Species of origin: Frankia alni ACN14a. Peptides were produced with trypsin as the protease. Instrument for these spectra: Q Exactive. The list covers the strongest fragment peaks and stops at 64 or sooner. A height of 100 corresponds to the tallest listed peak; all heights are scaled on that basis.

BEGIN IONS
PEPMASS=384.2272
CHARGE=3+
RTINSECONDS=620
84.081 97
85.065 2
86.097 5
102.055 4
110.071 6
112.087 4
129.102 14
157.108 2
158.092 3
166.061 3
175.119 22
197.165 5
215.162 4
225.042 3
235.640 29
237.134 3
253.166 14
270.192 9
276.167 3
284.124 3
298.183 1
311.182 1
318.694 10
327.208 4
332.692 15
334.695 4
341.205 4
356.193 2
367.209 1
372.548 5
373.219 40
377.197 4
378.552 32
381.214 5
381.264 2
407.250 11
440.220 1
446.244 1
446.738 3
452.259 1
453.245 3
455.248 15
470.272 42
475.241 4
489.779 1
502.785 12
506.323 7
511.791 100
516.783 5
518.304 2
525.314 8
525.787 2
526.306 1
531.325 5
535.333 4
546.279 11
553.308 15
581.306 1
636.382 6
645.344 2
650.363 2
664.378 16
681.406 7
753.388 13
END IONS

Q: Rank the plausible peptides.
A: {"KLRPGEPPTR": "almost certain, 99%"}

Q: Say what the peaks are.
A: y1 +R (175.119) | y2 +T (276.167) | y3 +P (373.219) | y4 +P (470.272) | y4²⁺ (235.640) | y7 +PGE (753.388) | y7²⁺ (377.197) | y8²⁺ +R (455.248) | y9²⁺ +L (511.791) | b6 (681.406) | b6²⁺ (341.205) | y1-H2O (157.108) | y1-NH3 (158.092) | y3-NH3 (356.193) | y4-H2O (452.259) | y4-NH3 (453.245) | y5-H2O (581.306) | y8-H2O²⁺ (446.244) | y8-NH3²⁺ (446.738) | y9-H2O²⁺ (502.785) | b3-NH3 (381.264) | b5-NH3 (535.333) | b6-NH3 (664.378) | b6-NH3²⁺ (332.692) | b7-NH3²⁺ (381.214) | parent-NH3³⁺ (378.552) | internal LR (270.192) | internal PGE (284.124) | internal RPG (311.182) | imm. K-NH3 (84.081) | imm. L/I (86.097) | imm. E (102.055) | imm. R-NH3 (112.087)

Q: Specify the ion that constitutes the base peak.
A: m/z 511.791 corresponds to y9²⁺, i.e. the last 9 residues (LRPGEPPTR), charge 2+.

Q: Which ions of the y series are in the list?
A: y1, y2, y3, y4, y7, y8 and y9.

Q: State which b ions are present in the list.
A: b6.